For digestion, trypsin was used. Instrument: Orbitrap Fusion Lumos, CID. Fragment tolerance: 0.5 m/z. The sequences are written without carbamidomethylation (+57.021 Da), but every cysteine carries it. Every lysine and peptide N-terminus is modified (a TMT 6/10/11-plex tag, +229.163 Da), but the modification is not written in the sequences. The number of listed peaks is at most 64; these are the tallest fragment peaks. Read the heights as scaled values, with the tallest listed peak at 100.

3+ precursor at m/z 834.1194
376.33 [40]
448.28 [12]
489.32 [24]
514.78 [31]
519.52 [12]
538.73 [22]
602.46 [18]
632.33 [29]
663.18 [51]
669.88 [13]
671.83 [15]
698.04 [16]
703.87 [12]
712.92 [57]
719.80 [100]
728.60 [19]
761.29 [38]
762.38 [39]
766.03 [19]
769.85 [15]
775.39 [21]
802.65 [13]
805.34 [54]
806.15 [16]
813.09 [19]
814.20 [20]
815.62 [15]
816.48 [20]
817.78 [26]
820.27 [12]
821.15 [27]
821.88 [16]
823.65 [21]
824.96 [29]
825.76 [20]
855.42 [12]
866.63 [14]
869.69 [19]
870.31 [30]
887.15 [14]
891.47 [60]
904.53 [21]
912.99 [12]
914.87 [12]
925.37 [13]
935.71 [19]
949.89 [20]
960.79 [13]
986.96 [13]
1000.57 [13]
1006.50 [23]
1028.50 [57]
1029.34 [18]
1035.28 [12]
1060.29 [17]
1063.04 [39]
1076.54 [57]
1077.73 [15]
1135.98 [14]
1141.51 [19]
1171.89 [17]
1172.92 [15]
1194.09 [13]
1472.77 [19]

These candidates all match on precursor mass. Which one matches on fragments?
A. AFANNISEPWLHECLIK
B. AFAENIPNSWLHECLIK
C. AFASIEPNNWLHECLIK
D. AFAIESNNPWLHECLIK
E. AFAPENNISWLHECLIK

D - AFAIESNNPWLHECLIK. Compare the matched b and y ions: 19 for A, 17 for B, 17 for C, 22 for D and 17 for E.

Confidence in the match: 99%
Fragment matches:
y(1): 376.33
y(2): 489.32
y(3): 602.46
y(4): 762.38
y(5): 891.47
y(6): 1028.50
y(6)^2: 514.78
y(7): 1141.51
y(9)^2: 712.92
y(10)^2: 769.85
b(2): 448.28
b(4): 632.33
b(5): 761.29
b(8): 1076.54
b(8)^2: 538.73
b(11): 1472.77
b(12)^2: 805.34
b(14)^2: 949.89
b(15)^2: 1006.50
b(16)^2: 1063.04
y(9)-18^2: 703.87
y(12)^2 or b(13)^2: 870.31
y(6) iso1: 1029.34
b(8) iso1: 1077.73